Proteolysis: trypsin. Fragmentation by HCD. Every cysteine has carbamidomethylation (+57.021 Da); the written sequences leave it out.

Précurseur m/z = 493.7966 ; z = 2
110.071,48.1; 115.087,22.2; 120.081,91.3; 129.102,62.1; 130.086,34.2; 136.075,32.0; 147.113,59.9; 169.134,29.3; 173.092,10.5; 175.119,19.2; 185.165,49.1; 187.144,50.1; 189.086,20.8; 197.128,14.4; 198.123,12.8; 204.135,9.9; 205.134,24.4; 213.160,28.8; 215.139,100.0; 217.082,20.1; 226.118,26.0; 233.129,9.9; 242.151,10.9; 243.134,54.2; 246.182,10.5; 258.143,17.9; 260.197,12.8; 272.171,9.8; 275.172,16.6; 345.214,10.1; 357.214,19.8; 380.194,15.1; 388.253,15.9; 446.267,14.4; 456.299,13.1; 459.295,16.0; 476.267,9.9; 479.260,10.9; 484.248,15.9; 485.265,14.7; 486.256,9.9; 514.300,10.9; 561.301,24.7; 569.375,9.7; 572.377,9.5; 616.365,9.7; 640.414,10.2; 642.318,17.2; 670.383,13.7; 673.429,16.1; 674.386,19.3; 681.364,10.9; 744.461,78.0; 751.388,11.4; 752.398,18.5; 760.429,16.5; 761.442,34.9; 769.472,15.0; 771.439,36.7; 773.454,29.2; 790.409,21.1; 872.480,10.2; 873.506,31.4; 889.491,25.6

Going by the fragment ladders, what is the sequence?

Taking the precursor at m/z 493.7966 with its charge of 2+, we get a neutral mass of 985.579 Da.

The y-ion series, read from the C-terminus, with a start of 19.018 (water plus a proton):
y1 147.113: +128.095 = K
y2 275.172: +128.059 = Q
y3 388.253: +113.081 = L/I
y4 459.295: +71.042 = A
y5 572.377: +113.082 = L/I
y6 673.429: +101.052 = T
y7 744.461: +71.032 = A
y8 873.506: +129.045 = E
End of the y ladder to MH+: 113.08 = L/I

Match = LEATLALQK, mass (calc.) = 985.581 Da. These steps cannot tell L from I.

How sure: high, 99%
Peak identities: y(1) = 147.113, y(2) = 275.172, y(3) = 388.253, y(4) = 459.295, y(5) = 572.377, y(6) = 673.429, y(7) = 744.461, y(8) = 873.506, b(2) = 243.134, y(1)-18 = 129.102, y(1)-17 = 130.086, y(2)-17 = 258.143, a(2) = 215.139, internal-ATLA = 357.214